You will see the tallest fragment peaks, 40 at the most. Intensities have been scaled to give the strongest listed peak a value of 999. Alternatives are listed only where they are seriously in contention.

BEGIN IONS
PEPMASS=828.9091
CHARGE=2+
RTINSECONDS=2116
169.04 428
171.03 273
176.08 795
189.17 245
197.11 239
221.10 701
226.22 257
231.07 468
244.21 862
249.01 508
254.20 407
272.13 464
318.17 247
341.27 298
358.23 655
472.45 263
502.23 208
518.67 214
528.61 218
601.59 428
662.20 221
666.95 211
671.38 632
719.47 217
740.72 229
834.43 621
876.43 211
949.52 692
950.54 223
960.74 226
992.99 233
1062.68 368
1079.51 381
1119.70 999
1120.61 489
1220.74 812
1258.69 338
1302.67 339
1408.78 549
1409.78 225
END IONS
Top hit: FTSTTGLDYAELNPK
Confidence: near certain, 99%
Close rivals: none
Elemental formula: C74H113N17O26
Precursor error: -0.4 ppm
Cleavages seen: 9 of 14
Protein: cellulase (Ccel_1207, B8I0I9)
Position in protein: 534-548
Protein's organism: Ruminiclostridium cellulolyticum
Precursor neutral mass: 1655.804 Da
Order not shown by the fragments: F1-T2, S3-T4, A10-L12, P14-K15
Ion assignments: {"a2": 221.10, "y2-H2O": 226.22, "b2-H2O": 231.07, "y2": 244.21, "b3-H2O": 318.17, "y3-NH3": 341.27, "y3": 358.23, "y6": 671.38, "y7": 834.43, "y8": 949.52, "y8 isotope": 950.54, "y9": 1062.68, "y10": 1119.70, "y10 isotope": 1120.61, "y11": 1220.74, "y13": 1408.78, "y13 isotope": 1409.78}

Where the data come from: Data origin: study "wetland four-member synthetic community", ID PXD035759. Experimental condition: organism: Ruminiclostridium cellulolyticum + Desulfovibrio vulgaris + Methanospirillum hungatei + Methanosaeta concilii; strain: H10 + Hildenborough + JF-1 + GP6; material: cells (quad-culture cell pellet); medium: modified VM medium with 10 g/L cellulose. Digestion was done with trypsin. Fragmentation was carried out by HCD, with LTQ Orbitrap Elite as the instrument. Fragments were measured at unit resolution, so match them within 0.5 m/z.